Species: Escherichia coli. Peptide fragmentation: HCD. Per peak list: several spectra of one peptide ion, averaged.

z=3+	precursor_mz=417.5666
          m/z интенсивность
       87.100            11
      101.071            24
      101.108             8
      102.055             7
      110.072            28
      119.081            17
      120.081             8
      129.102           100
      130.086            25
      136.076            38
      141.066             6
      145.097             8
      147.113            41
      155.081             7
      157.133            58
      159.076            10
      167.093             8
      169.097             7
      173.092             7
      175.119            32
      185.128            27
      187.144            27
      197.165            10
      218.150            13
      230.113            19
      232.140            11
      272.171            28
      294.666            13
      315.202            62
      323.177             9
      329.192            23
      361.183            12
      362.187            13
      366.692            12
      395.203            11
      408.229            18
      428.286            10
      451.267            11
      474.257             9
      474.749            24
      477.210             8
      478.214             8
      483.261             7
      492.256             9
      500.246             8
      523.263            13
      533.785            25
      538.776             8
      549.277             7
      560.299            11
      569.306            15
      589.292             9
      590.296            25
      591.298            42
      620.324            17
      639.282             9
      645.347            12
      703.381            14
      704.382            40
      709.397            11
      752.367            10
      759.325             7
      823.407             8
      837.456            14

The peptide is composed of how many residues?
The peptide has 11 residues.

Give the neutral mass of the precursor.
M = (m/z − 1.00728) × 3 = 1249.678 Da.

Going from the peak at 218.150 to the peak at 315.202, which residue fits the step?
The distance between the peaks is 97.052, which fits the residue mass of proline (P), 97.053.

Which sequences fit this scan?
* LATQQSH[+57.0215]IPAK - 99%

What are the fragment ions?
* 147.113 = y1
* 218.150 = y2
* 315.202 = y3
* 428.286 = y4
* 709.397 = y6
* 837.456 = y7
* 483.261 = y8^2
* 533.785 = y9^2
* 569.306 = y10^2
* 185.128 = b2
* 823.407 = b7
* 129.102 = y1-H2O
* 130.086 = y1-NH3
* 474.257 = y8-H2O^2
* 474.749 = y8-NH3^2
* 560.299 = y10-H2O^2
* 157.133 = a2
* 395.203 = SH[+57.0215]I internal
* 492.256 = SH[+57.0215]IP internal
* 523.263 = QSH[+57.0215]I internal
* 101.071 = immonium Q
* 101.108 = immonium K
* 110.072 = immonium H

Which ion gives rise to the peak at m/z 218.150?
That's y2 at m/z 218.150, in other words the last 2 residues (AK), charge 1+.